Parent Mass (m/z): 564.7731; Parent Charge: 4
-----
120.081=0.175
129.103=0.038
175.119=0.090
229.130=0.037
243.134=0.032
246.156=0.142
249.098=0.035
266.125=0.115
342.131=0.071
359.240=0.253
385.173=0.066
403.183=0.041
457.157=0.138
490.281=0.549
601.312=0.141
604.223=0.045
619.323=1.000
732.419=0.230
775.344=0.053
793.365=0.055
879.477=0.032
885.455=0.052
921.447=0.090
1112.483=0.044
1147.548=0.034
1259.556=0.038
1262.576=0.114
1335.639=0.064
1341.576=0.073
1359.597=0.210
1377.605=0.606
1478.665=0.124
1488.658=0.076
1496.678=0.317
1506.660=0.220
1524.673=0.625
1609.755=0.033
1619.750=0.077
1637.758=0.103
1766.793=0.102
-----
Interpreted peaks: 175.119 is y1, 246.156 is y2, 359.240 is y3, 490.281 is y4, 619.323 is y5, 879.477 is y7, 266.125 is b2, 403.183 is b3, 793.365 is b7, 921.447 is b8, 1147.548 is b10, 1262.576 is b11, 1377.605 is b12, 1524.673 is b13, 1637.758 is b14, 1766.793 is b15, 229.130 is y2-NH3, 601.312 is y5-H2O, 249.098 is b2-NH3, 385.173 is b3-H2O, 775.344 is b7-H2O, 1359.597 is b12-H2O, 1506.660 is b13-H2O, 1619.750 is b14-H2O, 1496.678 is a13, 1609.755 is a14, 243.134 is internal LE, 342.131 is internal PED, 457.157 is internal PEDD, 604.223 is internal PEDDF, 120.081 is immonium F
Call: HQHTTSTKPEDDFLEMIAR
Match probability: 0.99
Modified residues: none
Molecular formula: C96H150N28O33S
Theoretical neutral mass: 2255.0641 Da
Explained intensity: 88%
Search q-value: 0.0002
Neutral mass: 2255.063 Da

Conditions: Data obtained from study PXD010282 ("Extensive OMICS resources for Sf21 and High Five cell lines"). Species in the dataset: Spodoptera frugiperda and Trichoplusia ni. Conditions of this sample: strain: High Five; material: cells; extract: tryptic peptides, high pH reversed-phase prefractionated; method: MaxQuant Andromeda peak list, HCD FTMS. Proteolysis was carried out with trypsin. Fragment peaks have been charge-reduced to 1+ wherever their charge could be determined.